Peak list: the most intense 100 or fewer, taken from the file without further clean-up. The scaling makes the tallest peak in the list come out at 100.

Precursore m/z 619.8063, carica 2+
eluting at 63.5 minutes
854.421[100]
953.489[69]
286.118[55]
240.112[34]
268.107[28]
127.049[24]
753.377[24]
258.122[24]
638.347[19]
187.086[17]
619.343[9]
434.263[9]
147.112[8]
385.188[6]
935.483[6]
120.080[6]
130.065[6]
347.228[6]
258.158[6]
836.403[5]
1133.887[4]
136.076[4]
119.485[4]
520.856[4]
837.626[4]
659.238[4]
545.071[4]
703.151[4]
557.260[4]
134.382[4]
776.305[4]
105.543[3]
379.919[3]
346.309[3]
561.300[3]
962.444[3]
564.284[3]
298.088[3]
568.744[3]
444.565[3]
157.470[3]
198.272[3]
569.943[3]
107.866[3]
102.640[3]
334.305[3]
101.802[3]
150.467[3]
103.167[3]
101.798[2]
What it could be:
1. [Acetyl]-GWVTDGFSSLK	high, 99%
Mods: acetylation on the N-terminus
Molecular formula: C57H83N13O18
Calculated monoisotopic mass: 1237.5979 Da
Cleavages seen: 7 of 10
Observed mass: 1237.598 Da
Peaks accounted for: 120.080 [Imm-F]; 147.112 [y1]; 258.122 [a2]; 268.107 [b2-H2O]; 286.118 [b2]; 347.228 [y3]; 385.188 [b3]; 434.263 [y4]; 638.347 [y6]; 753.377 [y7]; 836.403 [y8-H2O]; 854.421 [y8]; 935.483 [y9-H2O]; 953.489 [y9]

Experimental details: organism=Homo sapiens. Enzyme: trypsin. Frag. method: HCD.